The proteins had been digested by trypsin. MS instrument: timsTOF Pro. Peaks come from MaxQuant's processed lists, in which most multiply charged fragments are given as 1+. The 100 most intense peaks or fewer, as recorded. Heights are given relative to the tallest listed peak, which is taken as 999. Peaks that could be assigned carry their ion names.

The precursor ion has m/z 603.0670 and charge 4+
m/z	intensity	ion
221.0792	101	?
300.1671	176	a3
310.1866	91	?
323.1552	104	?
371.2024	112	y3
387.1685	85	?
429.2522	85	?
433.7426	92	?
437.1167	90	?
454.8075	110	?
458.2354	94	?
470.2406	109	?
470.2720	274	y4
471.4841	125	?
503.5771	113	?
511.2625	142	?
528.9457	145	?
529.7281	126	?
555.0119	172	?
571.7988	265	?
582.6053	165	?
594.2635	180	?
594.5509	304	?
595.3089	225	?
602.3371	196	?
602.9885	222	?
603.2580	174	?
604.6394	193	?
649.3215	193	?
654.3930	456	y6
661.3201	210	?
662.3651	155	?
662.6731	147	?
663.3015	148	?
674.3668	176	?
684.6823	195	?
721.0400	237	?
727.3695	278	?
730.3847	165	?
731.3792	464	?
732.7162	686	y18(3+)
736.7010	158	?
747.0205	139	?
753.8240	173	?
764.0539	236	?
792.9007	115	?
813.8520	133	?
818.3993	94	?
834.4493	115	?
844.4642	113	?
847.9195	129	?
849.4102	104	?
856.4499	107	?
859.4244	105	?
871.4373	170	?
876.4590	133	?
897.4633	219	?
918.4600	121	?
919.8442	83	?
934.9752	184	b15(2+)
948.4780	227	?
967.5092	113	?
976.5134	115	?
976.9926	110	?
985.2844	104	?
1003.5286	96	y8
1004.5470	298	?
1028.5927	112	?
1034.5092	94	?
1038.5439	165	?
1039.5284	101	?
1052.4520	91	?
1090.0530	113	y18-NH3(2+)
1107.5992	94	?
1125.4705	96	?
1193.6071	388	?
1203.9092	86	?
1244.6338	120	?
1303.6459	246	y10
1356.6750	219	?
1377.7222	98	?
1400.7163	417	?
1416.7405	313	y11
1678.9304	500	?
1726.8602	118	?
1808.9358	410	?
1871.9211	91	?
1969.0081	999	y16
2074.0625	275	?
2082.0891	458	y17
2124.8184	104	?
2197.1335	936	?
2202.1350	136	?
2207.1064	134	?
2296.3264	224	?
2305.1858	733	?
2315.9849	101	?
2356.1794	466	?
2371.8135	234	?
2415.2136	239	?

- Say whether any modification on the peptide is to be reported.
  No modifications to list.

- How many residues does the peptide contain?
  20 amino acid residues.

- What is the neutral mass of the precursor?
  From (m/z − 1.00728) × 4 we get 2408.239 Da.

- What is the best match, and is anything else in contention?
  NVNLTSNHLLYHYWIAVSHK
P(correct): 99%
Alternative assignments: none

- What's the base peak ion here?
  The ion y16 accounts for m/z 1969.0081: the last 16 residues (TSNHLLYHYWIAVSHK), charge 1+.